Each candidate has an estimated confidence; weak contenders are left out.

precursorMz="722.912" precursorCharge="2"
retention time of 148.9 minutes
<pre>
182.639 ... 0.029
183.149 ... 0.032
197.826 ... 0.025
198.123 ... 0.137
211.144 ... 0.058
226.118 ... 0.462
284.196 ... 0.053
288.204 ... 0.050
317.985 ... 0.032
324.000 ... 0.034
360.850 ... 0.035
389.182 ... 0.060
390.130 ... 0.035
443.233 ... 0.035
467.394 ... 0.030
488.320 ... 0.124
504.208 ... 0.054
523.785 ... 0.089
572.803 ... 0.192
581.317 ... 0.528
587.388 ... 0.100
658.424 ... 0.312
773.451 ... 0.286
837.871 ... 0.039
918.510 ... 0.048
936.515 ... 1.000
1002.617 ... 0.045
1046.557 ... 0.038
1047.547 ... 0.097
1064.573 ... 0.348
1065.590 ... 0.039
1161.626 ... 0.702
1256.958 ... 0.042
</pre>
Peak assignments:
ion	m/z
y2 +LR	288.204
y4 +SL	488.320
y5 +V	587.388
y6 +A	658.424
y7 +D	773.451
y8 +Y	936.515
y9 +Q	1064.573
y10 +P	1161.626
y10++	581.317
b3 +LGL	284.196
y8-H2O	918.510
y9-H2O	1046.557
y9-NH3	1047.547
y9-H2O++	523.785
y10-NH3++	572.803
internal-LP-CO	183.149
internal-PQ-CO	198.123
internal-LP	211.144
internal-PQ	226.118
internal-PQY	389.182
internal-PQYD	504.208
Match: LGLPQYDAVSLLR
Chance of being right: 99%
Modified residues: none; Chemical formula: C66H109N17O19; Calculated monoisotopic mass: 1443.8086 Da; Matched intensity: 92%; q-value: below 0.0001; Protein: Aminoglycoside phosphotransferase domain-containing protein (CT2055, Q8KAU7); Position in protein: 223-235; Residues whose order the peaks leave open: L1-L3, S10-L11, L12-R13

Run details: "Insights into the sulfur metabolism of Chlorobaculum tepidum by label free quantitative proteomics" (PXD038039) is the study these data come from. Sample from Chlorobaculum tepidum TLS. Proteolytic enzyme: trypsin. Ion dissociation was performed by HCD.